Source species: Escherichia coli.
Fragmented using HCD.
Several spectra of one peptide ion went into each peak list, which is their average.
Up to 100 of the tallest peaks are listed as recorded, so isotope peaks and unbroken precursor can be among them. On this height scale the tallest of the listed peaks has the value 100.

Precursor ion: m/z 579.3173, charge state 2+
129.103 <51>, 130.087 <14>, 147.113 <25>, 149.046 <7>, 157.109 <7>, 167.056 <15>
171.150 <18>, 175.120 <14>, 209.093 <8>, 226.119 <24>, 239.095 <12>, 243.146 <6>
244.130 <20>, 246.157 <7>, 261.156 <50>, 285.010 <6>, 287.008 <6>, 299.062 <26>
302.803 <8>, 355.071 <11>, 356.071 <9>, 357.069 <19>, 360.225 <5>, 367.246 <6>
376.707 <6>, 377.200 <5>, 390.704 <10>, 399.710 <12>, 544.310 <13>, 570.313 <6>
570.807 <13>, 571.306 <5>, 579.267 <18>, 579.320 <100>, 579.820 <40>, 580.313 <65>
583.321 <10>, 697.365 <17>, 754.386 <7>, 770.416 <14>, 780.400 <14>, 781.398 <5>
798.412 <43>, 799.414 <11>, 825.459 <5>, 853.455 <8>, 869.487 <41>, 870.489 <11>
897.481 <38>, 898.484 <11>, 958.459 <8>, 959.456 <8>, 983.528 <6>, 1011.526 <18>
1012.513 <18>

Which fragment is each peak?
ion	m/z
y1 +K	147.11
y2 +N	261.16
y3 +V	360.23
b3 +RPI	367.25
b5 +SE	583.32
b6 +N	697.37
b7 +T	798.41
b7²⁺	399.71
b8 +V	897.48
b9 +N	1011.53
y1-H2O	129.10
y1-NH3	130.09
y2-H2O	243.15
y2-NH3	244.13
b7-H2O	780.40
b7-H2O²⁺	390.70
a7	770.42
a8	869.49
a9	983.53
precursor-H2O²⁺	570.31
precursor-NH3²⁺	570.81
precursor²⁺	579.32
precursor-NH3²⁺ iso1	571.31
precursor²⁺ iso1	579.82
b7-H2O iso1	781.40
b7 iso1	799.41
a8 iso1	870.49
b8 iso1	898.48
b9 iso1	1012.51

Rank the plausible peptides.
#1 RPISENTVNK (prob. 99%)

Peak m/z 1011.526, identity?
mz=1011.526; ion=b9; description=the first 9 residues (RPISENTVN), charge 1+

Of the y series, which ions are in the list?
y1, y2 and y3.

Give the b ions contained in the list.
b3, b5, b6, b7, b8 and b9.